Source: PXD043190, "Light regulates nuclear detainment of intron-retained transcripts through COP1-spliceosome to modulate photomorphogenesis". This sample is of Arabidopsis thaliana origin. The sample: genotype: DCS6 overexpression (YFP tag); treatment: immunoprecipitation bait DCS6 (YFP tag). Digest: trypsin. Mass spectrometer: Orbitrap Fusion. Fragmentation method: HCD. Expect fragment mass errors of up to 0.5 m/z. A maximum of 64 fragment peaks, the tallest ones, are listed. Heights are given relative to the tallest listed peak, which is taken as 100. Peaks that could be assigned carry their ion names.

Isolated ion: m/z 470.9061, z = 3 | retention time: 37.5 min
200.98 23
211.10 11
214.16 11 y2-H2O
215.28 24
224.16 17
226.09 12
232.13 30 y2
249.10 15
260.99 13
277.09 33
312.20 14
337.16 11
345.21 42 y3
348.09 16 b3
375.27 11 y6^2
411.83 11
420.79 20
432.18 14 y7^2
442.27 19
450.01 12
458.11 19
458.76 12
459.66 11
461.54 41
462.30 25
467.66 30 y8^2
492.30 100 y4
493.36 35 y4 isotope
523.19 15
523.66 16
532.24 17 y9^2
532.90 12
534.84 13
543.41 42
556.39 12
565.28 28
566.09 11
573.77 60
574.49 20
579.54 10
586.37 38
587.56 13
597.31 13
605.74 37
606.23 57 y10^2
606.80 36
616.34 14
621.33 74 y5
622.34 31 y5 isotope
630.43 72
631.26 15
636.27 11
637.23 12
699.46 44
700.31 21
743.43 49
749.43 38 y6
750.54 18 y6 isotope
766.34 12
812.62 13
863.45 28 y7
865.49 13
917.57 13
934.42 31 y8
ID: SLM[Oxidation]EANKEFLGR (prob. 0.99)
Modifications: oxidation on M3; Chemical formula: C60H99N17O20S; Calculated monoisotopic mass: 1409.6973 Da; Order not fixed by the main ion series: S1-L2, G11-R12